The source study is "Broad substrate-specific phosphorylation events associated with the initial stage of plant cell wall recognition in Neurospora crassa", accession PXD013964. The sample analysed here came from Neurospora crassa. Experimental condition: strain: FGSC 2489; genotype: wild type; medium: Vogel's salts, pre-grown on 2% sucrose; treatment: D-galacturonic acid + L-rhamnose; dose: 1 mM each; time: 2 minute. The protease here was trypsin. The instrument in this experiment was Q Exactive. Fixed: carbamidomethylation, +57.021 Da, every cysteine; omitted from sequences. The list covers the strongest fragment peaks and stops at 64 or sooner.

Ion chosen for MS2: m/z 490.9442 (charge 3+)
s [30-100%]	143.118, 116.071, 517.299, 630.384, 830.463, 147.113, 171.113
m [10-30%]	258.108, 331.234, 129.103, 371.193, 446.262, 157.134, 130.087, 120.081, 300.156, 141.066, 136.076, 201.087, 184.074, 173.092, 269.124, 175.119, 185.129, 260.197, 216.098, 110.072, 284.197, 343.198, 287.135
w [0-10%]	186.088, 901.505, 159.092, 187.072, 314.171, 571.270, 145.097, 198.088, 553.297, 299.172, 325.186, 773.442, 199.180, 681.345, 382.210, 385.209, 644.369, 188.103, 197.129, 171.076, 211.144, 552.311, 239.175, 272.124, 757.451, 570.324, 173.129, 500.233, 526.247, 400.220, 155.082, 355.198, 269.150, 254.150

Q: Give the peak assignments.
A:
a2+ 143.118
y5+ 517.299
y6+ 630.384
y8+ 830.463
y1+ 147.113
b2+ 171.113
internal-ADA 258.108
y3+ 331.234
y1-H2O+ 129.103
internal-LADA 371.193
y4+ 446.262
internal-LA-CO 157.134
y1-NH3+ 130.087
internal-LAD 300.156
internal-GE[Methyl] 201.087
internal-TA 173.092
internal-ANT-H2O 269.124
internal-LA 185.129
y2+ 260.197
internal-NT 216.098
b3+ 284.197
internal-ANT 287.135
internal-AN 186.088
y9+ 901.505
internal-AD 187.072
internal-GE[Methyl]L 314.171
internal-TA-CO 145.097
internal-NT-H2O 198.088
b6-NH3+ 553.297
internal-LAN 299.172
y7+ 773.442
internal-AGE[Methyl]L 385.209
internal-NT-CO 188.103
b6-H2O+ 552.311
internal-AGE[Methyl] 272.124
b6+ 570.324
internal-LANT 400.220
internal-TA-H2O 155.082

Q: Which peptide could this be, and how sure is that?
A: GLLANTAGE[Methyl]LADAIK - 90%

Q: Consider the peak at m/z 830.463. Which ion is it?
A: Peak at m/z 830.463, assigned y8+: the last 8 residues (GELADAIK), charge 1+.

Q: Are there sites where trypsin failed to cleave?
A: Zero.

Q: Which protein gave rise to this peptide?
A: Pyruvate decarboxylase (cfp, P33287), residues 509 to 523.

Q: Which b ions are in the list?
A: b2, b3 and b6.